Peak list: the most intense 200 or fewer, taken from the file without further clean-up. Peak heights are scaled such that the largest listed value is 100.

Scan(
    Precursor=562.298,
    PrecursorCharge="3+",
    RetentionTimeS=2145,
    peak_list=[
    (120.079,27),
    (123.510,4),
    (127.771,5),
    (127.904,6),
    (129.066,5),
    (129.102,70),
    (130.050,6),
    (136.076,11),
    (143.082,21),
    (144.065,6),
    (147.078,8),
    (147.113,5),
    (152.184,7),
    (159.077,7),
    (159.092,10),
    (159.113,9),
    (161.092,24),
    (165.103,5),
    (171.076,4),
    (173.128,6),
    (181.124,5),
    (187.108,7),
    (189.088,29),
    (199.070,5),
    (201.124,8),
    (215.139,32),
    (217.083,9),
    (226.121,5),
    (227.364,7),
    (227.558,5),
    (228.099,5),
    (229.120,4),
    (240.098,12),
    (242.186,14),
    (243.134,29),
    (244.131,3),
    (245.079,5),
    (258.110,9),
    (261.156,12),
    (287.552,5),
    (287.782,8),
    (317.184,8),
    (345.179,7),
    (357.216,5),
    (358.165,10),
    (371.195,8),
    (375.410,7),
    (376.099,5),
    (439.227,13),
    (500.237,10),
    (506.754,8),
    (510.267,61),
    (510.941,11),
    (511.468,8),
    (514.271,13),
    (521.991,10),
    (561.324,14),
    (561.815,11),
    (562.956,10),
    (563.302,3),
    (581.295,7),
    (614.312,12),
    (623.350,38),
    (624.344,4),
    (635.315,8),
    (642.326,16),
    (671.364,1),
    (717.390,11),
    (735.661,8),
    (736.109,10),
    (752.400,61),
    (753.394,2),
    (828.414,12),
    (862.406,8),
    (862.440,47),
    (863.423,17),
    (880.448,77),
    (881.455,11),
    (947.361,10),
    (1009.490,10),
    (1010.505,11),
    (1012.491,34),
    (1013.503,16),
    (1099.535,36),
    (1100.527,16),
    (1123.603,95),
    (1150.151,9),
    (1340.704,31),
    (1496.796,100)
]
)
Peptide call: STGVIKSPSWQRPNQ
Conf.: 0.99
Modified residues: none
Monoisotopic mass: 1683.8693 Da
Intensity explained: 28%
Cleavages seen: 10 of 14
Protein: PDZ and LIM domain protein 5 (PDLIM5, Q96HC4)
Protein positions: 354-368
Organism: Homo sapiens
Measured neutral mass: 1683.872 Da
Residues the ladder does not order: S1-T2, G3-V4, P8-S9, P13-N14
Fragment ions:
1496.796,y13
1099.535,y9
1012.491,y8
1340.704,y11
189.088,b2
161.092,a2
1013.503,y8 isotope
642.326,y5
514.271,y4
828.414,y6
614.312,y10^2
159.092,imm(W)
358.165,y3
147.078,y1
506.754,y8^2
317.184,a4
345.179,b4
130.050,y1-NH3
228.099,b3-H2O
129.066,y1-H2O
171.076,b2-H2O

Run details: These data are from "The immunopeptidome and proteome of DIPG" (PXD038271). Source species: Homo sapiens. Sample conditions: strain: SU-DIPG35; material: cultured cells; health: diffuse intrinsic pontine glioma; medium: tumor stem medium; extract: HLA-A2 peptide pull-down (BB7.2); method: Q Exactive Plus, nanoLC-MS/MS DDA. The samples were not digested with a protease.